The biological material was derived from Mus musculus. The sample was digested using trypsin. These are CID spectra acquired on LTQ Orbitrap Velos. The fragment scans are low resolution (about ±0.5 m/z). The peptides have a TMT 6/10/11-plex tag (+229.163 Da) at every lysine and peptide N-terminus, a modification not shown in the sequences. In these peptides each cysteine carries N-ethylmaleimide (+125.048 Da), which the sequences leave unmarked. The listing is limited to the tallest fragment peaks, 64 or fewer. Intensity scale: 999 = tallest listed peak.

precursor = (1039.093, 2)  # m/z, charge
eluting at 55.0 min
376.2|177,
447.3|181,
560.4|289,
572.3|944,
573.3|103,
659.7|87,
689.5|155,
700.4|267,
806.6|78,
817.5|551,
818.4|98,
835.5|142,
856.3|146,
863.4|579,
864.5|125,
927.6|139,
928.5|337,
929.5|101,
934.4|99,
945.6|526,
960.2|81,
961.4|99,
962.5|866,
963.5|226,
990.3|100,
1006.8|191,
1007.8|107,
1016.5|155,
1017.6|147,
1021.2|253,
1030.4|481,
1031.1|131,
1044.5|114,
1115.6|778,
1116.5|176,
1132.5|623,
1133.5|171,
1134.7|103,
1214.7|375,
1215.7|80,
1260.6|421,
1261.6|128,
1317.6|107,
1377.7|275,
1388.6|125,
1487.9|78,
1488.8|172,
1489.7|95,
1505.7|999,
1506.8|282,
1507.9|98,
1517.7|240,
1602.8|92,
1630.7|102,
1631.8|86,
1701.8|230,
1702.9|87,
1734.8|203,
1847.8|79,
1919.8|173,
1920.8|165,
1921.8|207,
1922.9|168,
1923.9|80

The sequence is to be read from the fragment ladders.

Precursor: m/z 1039.093; charge: 2+; neutral mass: 2076.171 Da.

y series, C-terminal end first, starting from the mass of water plus a proton (19.018):
y1 376.2: +357.2 = K(+229.16)
y2 447.3: +71.1 = A
y3 560.4: +113.1 = L/I
y4 689.5: +129.1 = E
y ion 817.5: +128.0 = a gap that fits Q, or A + G (order open)
y ion 945.6: +128.1 = Q
y ion 1044.5: +98.9 = V
y ion 1115.6: +71.1 = A
y ion 1214.7: +99.1 = V
y ion 1377.7: +163.0 = Y
y ion 1505.7: +128.0 = Q
y ion 1734.8: +229.1 = a gap that fits D + N, or Q + T (order open)
End of the y ladder to MH+: 342.4 = L/I with the terminal +229.16

The b-ion series, read from the N-terminus, with a start of 1.007 (one proton):
b ion 572.3: +571.3 = a gap that fits C(+125.05) + N, or R + W, after taking off the terminal +229.16 (order open)
b ion 700.4: +128.1 = Q
b ion 863.4: +163.0 = Y
b ion 962.5: +99.1 = V
b ion 1132.5: +170.0 = a gap that fits A + V, or G + L/I (order open)
b ion 1260.6: +128.1 = Q
b ion 1317.6: +57.0 = G
b ion 1388.6: +71.0 = A
b ion 1517.7: +129.1 = E
b ion 1630.7: +113.0 = L/I
b ion 1701.8: +71.1 = A
Last b ion to MH+ minus water: 357.4 = K(+229.16)

Together the steps give L<229.1>QYVAVQGAELAK, with each open stretch written as its mass. Any L could be I.

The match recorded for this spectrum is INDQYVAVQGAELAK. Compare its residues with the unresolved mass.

Gap 229.1 -> ND (229.070)
The whole peptide comes to 2076.162 Da, against 2076.171 measured.

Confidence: confident, 99%
Fragment matches: 376.2 (y1), 447.3 (y2), 560.4 (y3), 689.5 (y4), 817.5 (y6), 945.6 (y7), 1044.5 (y8), 1115.6 (y9), 1214.7 (y10), 1377.7 (y11), 1505.7 (y12), 1734.8 (y14), 572.3 (b3), 700.4 (b4), 863.4 (b5), 962.5 (b6), 1132.5 (b8), 1260.6 (b9), 1317.6 (b10), 1388.6 (b11), 1517.7 (b12), 1630.7 (b13), 1701.8 (b14), 927.6 (y7-H2O), 1487.9 (y12-H2O), 1488.8 (y12-NH3), 1016.5 (b7-NH3), 835.5 (a5), 934.4 (a6), 1602.8 (y13-H2O or a13), 1030.4 (parent-H2O²⁺), 573.3 (b3 isotope), 818.4 (y6 isotope), 864.5 (b5 isotope), 963.5 (b6 isotope), 1116.5 (y9 isotope), 1133.5 (b8 isotope), 1215.7 (y10 isotope), 1261.6 (b9 isotope), 1489.7 (y12-NH3 isotope), 1506.8 (y12 isotope), 1631.8 (b13 isotope), 1702.9 (b14 isotope)